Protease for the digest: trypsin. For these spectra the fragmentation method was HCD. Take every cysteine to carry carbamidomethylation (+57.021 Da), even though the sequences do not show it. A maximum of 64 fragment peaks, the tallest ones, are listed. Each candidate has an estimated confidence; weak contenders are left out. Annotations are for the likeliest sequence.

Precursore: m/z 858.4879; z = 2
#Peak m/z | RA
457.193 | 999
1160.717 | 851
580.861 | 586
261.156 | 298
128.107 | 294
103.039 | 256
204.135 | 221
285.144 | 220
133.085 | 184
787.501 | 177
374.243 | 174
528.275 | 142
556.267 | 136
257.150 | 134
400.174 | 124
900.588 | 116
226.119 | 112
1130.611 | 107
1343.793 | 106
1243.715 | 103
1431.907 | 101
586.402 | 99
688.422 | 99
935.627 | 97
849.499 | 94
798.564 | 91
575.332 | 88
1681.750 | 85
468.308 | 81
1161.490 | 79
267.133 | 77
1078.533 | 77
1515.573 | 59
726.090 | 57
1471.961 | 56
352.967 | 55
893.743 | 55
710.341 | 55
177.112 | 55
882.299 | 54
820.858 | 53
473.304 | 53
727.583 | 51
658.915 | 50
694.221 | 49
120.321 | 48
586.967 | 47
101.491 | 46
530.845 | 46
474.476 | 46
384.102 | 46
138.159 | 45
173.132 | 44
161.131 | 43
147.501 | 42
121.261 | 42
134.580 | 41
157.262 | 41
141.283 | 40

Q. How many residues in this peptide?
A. Residues: 16.

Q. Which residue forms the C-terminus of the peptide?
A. Lysine, i.e. K.

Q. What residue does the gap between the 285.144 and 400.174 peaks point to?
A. Taking the difference yields 115.030, in agreement with aspartate (D), residue mass 115.027.

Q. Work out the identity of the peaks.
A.
y2	204.135
y3	261.156
y4	374.243
y5	473.304
y6	586.402
y9 2+	468.308
y11	1160.717
y11 2+	580.861
y13 2+	658.915
b2	285.144
b3	400.174
b4	457.193
b5	556.267
b2-H2O	267.133
a1	128.107
a2	257.150
p-H2O 2+	849.499
internal-PQ	226.119
internal-PQHLV	575.332

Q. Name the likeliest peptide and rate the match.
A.
1) [Acetyl]-IEDGVPQHLVLVLGGK: secure